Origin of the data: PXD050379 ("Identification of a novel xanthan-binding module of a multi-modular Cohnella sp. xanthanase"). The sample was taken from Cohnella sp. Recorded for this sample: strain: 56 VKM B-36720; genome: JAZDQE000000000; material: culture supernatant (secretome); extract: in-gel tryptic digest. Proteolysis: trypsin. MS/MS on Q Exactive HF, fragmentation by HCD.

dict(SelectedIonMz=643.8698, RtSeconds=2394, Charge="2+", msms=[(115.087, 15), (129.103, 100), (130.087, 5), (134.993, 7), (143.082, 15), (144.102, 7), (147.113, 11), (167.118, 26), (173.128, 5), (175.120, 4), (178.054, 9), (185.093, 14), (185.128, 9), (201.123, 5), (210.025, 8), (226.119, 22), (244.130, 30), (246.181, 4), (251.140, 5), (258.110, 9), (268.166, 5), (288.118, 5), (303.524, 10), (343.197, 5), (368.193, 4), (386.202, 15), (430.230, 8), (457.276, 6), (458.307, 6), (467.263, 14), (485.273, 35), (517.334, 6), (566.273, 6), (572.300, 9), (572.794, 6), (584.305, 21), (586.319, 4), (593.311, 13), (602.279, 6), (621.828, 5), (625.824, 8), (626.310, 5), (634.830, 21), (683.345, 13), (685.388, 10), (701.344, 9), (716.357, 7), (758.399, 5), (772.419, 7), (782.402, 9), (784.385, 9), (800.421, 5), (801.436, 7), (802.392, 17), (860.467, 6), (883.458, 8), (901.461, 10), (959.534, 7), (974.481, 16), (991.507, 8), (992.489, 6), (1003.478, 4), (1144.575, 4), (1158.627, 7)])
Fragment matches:
y1-18: 129.103
y1-17: 130.087
y1: 147.113
y2: 246.181
y5: 517.334
y8: 860.467
y9: 959.534
y11: 1158.627
Ranked matches:
1. KAQVEVDLASVK | highly likely
Chemical formula: C56H99N15O19
Monoisotopic mass: 1285.7242 Da
Intensity explained: 21%
Bonds covered: 6 of 11
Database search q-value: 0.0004
Protein match: Peptidoglycan DD-metalloendopeptidase family protein (KB449_36025, A0ABT6TVN8)
Location: 181-192
Neutral mass: 1285.725 Da